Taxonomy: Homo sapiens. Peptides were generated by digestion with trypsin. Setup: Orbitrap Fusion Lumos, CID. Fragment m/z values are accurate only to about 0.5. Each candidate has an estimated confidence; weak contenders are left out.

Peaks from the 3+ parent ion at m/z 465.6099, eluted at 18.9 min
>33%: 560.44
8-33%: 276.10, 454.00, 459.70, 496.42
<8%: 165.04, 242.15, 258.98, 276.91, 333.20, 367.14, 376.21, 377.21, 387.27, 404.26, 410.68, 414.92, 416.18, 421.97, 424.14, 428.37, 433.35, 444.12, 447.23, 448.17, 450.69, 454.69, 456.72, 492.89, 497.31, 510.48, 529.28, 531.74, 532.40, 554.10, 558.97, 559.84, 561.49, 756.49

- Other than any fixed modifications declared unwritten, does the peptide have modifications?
  Yes, it has a TMT 6/10/11-plex tag on K8 and a TMT 6/10/11-plex tag on K9.

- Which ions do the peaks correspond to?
  y1 = 376.21 | y5++ = 496.42 | y6++ = 531.74 | y7++ = 560.44 | b2 = 276.10 | b3 = 333.20 | b4 = 404.26 | precursor-H2O+++ = 459.70 | y1 iso1 = 377.21

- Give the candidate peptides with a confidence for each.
  FQGAGSNK[+229.1629]K[+229.1629]
Est. probability: 99%

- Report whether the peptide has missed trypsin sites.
  1; cleavage was missed after K8.

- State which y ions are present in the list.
  y1, y5, y6 and y7.

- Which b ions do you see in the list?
  b2, b3 and b4.